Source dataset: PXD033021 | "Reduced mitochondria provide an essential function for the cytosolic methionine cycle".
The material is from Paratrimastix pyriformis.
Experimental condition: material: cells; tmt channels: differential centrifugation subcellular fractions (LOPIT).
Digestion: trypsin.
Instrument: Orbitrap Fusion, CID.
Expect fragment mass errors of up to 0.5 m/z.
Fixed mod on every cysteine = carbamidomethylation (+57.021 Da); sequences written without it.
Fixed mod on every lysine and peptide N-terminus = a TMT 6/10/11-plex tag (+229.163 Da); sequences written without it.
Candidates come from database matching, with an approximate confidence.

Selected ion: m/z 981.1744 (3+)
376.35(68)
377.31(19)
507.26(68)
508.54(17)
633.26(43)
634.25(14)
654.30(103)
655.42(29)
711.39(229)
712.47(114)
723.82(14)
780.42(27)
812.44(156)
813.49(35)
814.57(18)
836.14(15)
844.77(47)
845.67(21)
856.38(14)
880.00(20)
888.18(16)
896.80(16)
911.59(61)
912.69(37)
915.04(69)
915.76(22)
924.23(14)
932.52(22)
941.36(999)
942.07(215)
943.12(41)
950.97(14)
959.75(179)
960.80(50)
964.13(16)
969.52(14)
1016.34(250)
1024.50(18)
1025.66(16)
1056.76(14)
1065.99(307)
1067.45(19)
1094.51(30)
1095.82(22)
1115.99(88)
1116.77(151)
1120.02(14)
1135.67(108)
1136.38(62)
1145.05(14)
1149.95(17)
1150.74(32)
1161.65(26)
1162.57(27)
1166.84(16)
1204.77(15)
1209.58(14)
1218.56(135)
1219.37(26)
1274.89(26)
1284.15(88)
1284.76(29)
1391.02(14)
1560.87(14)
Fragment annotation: 376.35 y1 | 377.31 y1 iso1 | 507.26 y2 | 633.26 b4 | 634.25 b4 iso1 | 654.30 y3 | 655.42 y3 iso1 | 711.39 y4 | 712.47 y4 iso1 | 780.42 b14 2+ | 812.44 y5 | 813.49 y5 iso1 | 844.77 b15 2+ | 911.59 y6 | 912.69 y6 iso1 | 915.04 b17-H2O 2+ | 959.75 b18 2+ | 1016.34 b19 2+ | 1065.99 b20 2+ | 1095.82 y8 | 1115.99 b21 2+ | 1135.67 b22-H2O 2+ | 1161.65 b10 | 1218.56 b23 2+
Ranked matches:
  GAM(ox)QPSADASLDGLESAALVTGFMK	99%
PTMs: oxidation on M3; Elemental formula: C121[13C]8H211N29[15N]2O42S2; Matched intensity: 50%; Bonds covered: 12 of 24; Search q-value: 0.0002; Species: Paratrimastix pyriformis; Measured neutral mass: 2940.501 Da